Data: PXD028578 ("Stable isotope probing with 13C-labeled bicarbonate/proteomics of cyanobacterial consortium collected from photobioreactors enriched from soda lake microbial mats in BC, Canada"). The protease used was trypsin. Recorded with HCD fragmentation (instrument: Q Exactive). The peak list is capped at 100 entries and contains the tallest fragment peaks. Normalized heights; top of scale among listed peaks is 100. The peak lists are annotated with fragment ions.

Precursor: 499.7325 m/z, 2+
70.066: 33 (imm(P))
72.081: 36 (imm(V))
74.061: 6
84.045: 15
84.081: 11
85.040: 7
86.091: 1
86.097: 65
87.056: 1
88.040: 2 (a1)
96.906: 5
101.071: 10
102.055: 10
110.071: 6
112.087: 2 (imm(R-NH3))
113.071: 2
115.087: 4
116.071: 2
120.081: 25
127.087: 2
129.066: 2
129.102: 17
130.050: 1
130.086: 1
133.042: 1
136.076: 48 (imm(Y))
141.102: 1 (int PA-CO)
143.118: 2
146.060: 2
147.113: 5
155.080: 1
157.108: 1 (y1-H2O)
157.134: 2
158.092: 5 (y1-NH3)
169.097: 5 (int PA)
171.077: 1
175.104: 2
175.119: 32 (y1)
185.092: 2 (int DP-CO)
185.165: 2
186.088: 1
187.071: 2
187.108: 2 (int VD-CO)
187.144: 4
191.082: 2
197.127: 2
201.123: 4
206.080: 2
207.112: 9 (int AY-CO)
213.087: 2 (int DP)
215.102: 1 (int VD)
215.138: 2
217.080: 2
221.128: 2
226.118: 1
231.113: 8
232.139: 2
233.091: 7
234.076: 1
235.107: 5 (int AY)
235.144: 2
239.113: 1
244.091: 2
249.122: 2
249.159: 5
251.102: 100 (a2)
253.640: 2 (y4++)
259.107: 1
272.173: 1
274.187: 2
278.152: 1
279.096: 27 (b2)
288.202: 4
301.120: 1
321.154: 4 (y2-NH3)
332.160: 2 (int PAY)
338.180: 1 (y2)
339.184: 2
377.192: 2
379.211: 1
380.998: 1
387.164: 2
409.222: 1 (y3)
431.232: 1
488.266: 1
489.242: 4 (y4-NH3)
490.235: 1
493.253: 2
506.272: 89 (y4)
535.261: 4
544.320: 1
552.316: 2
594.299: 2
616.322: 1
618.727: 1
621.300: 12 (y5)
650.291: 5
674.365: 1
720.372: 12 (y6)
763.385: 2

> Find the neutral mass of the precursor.
Neutral mass: 997.450 Da; formula: (m/z − 1.00728) × 2.

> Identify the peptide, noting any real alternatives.
#1 DYVDPAYR (99%)

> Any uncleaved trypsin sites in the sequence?
Zero.